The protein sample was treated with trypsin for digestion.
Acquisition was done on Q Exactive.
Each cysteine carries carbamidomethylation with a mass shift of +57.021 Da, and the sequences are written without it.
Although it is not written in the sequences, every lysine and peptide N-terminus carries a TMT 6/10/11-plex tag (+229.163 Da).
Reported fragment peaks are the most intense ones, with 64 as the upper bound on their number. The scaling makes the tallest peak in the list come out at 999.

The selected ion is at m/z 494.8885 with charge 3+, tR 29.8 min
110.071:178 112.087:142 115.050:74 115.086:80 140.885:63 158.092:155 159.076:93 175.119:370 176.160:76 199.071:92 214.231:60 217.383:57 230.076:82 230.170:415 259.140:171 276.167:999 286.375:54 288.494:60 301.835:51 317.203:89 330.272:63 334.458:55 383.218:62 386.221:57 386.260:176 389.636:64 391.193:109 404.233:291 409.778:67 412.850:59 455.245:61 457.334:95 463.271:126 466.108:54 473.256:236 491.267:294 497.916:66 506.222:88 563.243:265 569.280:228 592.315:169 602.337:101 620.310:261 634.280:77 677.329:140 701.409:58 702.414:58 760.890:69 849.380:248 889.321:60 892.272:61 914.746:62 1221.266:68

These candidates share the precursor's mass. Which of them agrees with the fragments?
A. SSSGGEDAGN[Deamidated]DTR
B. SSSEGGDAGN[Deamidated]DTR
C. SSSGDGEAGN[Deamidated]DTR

Selected: B, SSSEGGDAGN[Deamidated]DTR. Matched b and y fragment ions: 10 for A, 12 for B and 10 for C.

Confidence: confident
Annotated peaks: 175.119 is y1; 276.167 is y2; 391.193 is y3; 506.222 is y4; 563.243 is y5; 634.280 is y6; 317.203 is b1; 404.233 is b2; 491.267 is b3; 620.310 is b4; 677.329 is b5; 849.380 is b7; 158.092 is y1-17; 259.140 is y2-17; 386.221 is b2-18; 473.256 is b3-18; 463.271 is a3; 592.315 is a4; 115.050 is int GG; 230.076 is int GGD; 112.087 is Imm-R-17; 230.170 is tag ion